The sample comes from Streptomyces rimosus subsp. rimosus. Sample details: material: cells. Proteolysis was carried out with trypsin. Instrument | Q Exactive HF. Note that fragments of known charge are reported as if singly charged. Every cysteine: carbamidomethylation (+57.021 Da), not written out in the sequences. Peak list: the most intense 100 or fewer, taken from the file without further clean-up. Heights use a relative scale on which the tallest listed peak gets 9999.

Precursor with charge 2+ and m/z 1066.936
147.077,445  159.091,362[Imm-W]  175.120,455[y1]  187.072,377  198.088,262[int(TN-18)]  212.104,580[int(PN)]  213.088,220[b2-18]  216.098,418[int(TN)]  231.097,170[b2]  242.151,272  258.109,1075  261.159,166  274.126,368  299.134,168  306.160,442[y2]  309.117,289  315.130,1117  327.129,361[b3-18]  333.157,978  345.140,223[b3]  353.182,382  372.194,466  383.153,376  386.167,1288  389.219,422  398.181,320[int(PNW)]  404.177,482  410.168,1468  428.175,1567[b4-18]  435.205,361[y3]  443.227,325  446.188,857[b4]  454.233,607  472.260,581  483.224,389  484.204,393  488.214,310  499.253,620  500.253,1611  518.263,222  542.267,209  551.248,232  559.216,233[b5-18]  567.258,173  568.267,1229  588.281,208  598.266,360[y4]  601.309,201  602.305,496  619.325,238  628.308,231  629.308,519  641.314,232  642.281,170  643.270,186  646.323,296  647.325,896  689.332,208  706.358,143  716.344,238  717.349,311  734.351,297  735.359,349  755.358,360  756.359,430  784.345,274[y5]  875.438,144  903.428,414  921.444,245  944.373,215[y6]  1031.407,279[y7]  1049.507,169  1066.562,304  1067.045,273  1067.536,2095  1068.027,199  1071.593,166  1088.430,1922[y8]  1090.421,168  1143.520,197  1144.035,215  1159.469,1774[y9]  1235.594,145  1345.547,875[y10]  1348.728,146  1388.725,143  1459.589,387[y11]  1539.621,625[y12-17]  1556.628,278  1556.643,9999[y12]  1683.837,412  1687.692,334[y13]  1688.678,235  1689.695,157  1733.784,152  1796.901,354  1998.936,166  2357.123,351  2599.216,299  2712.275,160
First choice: ETNTMPNWAGSCWYEMR
Match confidence: very high, 99%
Molecular formula: C91H129N25O29S3
Monoisotopic mass: 2131.8550 Da
Bond coverage: 15 of 16
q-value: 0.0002
Protein match: Leucine--tRNA ligase (leuS, A0ABY3Z6D1)
Residues: 603-619
Protein's organism: Streptomyces rimosus
Precursor neutral mass: 2131.857 Da
Order taken from the database: E1-T2